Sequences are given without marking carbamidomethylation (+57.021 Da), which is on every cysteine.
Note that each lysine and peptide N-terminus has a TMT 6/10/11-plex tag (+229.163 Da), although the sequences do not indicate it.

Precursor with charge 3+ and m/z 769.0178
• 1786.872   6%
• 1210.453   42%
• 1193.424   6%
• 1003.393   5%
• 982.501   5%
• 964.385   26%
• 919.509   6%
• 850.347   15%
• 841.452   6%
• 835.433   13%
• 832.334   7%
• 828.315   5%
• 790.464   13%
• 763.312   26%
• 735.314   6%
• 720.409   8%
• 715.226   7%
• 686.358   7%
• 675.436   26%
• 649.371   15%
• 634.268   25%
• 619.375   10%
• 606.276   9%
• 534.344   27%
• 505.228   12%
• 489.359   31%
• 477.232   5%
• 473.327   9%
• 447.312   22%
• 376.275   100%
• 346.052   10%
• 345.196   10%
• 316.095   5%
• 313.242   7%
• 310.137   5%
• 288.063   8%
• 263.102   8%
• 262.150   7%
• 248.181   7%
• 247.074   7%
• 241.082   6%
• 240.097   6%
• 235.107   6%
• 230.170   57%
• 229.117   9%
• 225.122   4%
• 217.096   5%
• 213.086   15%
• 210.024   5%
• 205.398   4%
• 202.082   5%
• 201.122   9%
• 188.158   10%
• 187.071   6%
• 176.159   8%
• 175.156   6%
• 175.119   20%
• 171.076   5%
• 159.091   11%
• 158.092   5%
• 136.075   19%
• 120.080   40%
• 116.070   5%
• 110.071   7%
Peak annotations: y1 at 376.275 | y2 at 447.312 | y3 at 534.344 | y4 at 649.371 | y5 at 720.409 | y6 at 835.433 | y7 at 982.501 | b1 at 345.196 | b2 at 505.228 | b3 at 634.268 | b4 at 763.312 | b5 at 850.347 | b6 at 964.385 | b8 at 1210.453 | b5-H2O at 832.334 | b8-NH3 at 1193.424 | a2 at 477.232 | a3 at 606.276 | a4 at 735.314 | int(DA) at 187.071 | int(DI-CO) at 201.122 | int(SN) at 202.082 | int(DI) at 229.117 | int(FD-CO) at 235.107 | int(MD) at 247.074 | int(FD) at 263.102 | imm(F) at 120.080 | tag ion at 230.170
Top candidate: DCEESNMDIFDADSAK
Estimated probability: 0.99
Elemental formula: C89[13C]8H151N21[15N]2O37S2 | Theoretical neutral mass: 2304.0292 Da | Precursor error: +1.0 ppm | Explained intensity: 62% | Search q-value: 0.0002 | Protein match: Nuclear factor of activated T-cells 5 (NFAT5, O94916) | Protein positions: 216-231 | Organism: Homo sapiens | Order taken from the database: M7-D8

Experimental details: Origin (species): Homo sapiens. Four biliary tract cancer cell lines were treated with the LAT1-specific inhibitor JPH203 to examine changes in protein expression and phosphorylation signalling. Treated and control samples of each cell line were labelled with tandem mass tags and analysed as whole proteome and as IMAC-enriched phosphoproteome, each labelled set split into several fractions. Recorded for this sample: strain: KKU-213; material: biliary tract cancer cells; extract: whole proteome. Protein cleavage by trypsin. MS instrument: Q Exactive.